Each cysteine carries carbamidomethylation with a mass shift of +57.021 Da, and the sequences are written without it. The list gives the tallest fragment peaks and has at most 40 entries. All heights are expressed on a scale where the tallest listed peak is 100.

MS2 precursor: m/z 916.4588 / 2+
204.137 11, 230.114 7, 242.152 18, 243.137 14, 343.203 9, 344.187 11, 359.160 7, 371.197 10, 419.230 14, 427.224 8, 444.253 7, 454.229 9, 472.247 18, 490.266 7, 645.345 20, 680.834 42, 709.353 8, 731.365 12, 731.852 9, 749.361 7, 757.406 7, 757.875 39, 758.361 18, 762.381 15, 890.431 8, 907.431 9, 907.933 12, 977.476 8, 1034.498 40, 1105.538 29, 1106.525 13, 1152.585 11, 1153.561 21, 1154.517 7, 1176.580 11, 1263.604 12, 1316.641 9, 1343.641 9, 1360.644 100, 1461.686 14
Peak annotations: 204.137 (y2); 419.230 (y4); 490.266 (y5); 762.381 (y8); 977.476 (y10); 1034.498 (y11); 1105.538 (y12); 1176.580 (y13); 1263.604 (y14); 680.834 (y15^2+); 731.365 (y16^2+); 242.152 (b3); 371.197 (b4); 472.247 (b5); 1343.641 (y15-NH3); 454.229 (b5-H2O); 709.353 (b8-H2O); 343.203 (a4); 444.253 (a5); 907.933 (parent-NH3^2+); 230.114 (int SAA); 243.137 (int LE); 344.187 (int LET)
Possible sequences:
- GALETPSAAGSQGNTASQGK - 99%
Calculated mass: 1830.8708 Da
Precursor mass error: +17.6 ppm
Explained intensity: 52%
Bond coverage: 12 of 19
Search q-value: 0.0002
Protein match: PALM2-AKAP2 fusion protein (PALM2AKAP2, Q9Y2D5)
Protein positions: 626-645
Neutral mass: 1830.903 Da
Termini: one end was not made by the enzyme
Residues the ladder does not order: G1-L3, S11-Q12, G13-T15, S17-Q18, G19-K20

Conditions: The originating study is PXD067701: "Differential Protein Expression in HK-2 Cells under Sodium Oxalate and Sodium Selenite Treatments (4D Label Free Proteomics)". Taxonomy: Homo sapiens. Conditions of this sample: strain: HK-2; material: cells; treatment: sodium oxalate. The protein sample was treated with trypsin for digestion. Acquisition: HCD on Q Exactive.